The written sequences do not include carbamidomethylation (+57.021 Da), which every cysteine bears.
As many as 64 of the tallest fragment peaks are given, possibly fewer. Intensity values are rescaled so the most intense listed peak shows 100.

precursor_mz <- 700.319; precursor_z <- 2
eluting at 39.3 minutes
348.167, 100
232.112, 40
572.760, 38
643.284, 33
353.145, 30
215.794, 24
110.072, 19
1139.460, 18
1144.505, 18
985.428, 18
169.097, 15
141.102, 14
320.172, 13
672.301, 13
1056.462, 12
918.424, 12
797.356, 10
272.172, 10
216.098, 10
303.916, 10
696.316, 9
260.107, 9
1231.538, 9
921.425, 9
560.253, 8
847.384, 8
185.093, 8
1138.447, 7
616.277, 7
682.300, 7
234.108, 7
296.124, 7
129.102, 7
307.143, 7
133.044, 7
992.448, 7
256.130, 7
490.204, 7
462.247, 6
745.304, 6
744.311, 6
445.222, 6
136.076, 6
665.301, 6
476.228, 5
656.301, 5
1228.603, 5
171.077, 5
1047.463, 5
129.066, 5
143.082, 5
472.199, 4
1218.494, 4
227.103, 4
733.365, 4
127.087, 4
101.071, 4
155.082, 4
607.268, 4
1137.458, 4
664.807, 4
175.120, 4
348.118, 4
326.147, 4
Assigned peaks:
mz,ion
141.102,a2
169.097,b2
175.120,y1
256.130,b3
572.760,y10++
607.268,y11-H2O++
616.277,y11++
656.301,y12-NH3++
664.807,y12++
682.300,b7
847.384,y7
918.424,y8
1047.463,y9
1144.505,y10
1231.538,y11
Matches:
* APSPEAEDEEVAR, firm, 99%
Molecular formula: C57H90N16O25 | Intensity explained: 22% | Taxon: Mus musculus | Precursor neutral mass: 1398.623 Da
Likely interfering peptide: GASQAGMTGYGM[Oxidation]PR, charge 2, m/z 700.31; its peaks: b2 129.066, b3 216.098, y2 272.172, y4 476.228, y6 696.316, y9 985.428, y10 1056.462

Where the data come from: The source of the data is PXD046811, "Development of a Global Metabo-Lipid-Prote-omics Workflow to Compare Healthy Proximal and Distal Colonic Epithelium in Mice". Organism(s): Mus musculus. Sample details: genotype: wild type; health: healthy. The peptides result from digestion with trypsin. The instrument was Q Exactive HF-X, and the fragmentation method was HCD.